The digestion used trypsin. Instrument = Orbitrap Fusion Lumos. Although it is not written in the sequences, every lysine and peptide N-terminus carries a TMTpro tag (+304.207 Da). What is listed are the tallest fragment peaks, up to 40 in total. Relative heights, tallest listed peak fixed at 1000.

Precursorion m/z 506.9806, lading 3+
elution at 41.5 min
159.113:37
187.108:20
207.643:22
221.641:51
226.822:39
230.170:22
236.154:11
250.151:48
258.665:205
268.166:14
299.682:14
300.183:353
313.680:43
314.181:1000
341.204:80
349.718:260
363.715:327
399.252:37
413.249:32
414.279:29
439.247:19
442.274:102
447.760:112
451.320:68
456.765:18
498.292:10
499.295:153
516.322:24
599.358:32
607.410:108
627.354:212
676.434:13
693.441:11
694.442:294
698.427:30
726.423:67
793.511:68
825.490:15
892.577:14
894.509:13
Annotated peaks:
451.320 → y1
607.410 → y3
694.442 → y4
793.511 → y5
892.577 → y6
442.274 → b1
221.641 → b1(2+)
499.295 → b2
250.151 → b2(2+)
627.354 → b3
314.181 → b3(2+)
726.423 → b4
363.715 → b4(2+)
825.490 → b5
413.249 → b5(2+)
456.765 → b6(2+)
676.434 → y4-H2O
894.509 → b6-H2O
447.760 → b6-H2O(2+)
414.279 → a1
599.358 → a3
698.427 → a4
159.113 → int(VS-CO)
187.108 → int(VS)
Best match: HGQVVSVGK
P(correct): 0.99
Calculated mass: 1517.9175 Da
Precursor mass error: +1.6 ppm
Matched intensity: 71%
Bonds covered: 7 of 8